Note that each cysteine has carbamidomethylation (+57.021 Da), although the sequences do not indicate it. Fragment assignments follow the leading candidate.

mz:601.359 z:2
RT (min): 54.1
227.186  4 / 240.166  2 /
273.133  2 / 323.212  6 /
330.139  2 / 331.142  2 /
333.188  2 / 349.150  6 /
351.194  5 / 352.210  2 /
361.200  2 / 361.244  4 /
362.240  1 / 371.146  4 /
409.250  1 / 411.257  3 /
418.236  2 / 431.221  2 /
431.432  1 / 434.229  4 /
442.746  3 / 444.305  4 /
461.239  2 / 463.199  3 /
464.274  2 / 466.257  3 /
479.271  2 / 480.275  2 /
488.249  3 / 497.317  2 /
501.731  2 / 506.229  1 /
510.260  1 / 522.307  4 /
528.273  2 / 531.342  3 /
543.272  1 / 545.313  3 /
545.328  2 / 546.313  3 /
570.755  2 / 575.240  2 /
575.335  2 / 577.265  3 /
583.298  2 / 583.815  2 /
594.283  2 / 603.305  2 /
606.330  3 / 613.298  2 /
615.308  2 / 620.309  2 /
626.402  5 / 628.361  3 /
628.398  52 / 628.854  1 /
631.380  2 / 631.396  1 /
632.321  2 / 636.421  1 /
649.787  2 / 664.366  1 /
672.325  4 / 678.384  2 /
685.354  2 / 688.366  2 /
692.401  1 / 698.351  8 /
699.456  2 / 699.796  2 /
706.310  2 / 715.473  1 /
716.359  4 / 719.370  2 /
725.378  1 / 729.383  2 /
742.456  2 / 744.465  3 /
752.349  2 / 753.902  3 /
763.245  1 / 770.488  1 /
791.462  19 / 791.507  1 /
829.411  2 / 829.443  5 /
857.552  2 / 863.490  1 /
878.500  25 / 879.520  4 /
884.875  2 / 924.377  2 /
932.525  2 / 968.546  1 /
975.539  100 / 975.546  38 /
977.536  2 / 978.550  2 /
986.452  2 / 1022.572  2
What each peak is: 361.244 y3 +TIK; 531.342 y5 +GI; 628.398 y6 +P; 791.462 y7 +Y; 878.500 y8 +S; 975.546 y9 +P; 411.257 b4; 479.271 y9-H2O²⁺; 461.239 internal-LPSY; 615.308 internal-PSYPGI
Best hit: LLPSYPGITIK
Assignment confidence: 99%
Measured neutral mass: 1200.703 Da; Stretches of unproven order: G7-I8, T9-K11

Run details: Protease: trypsin.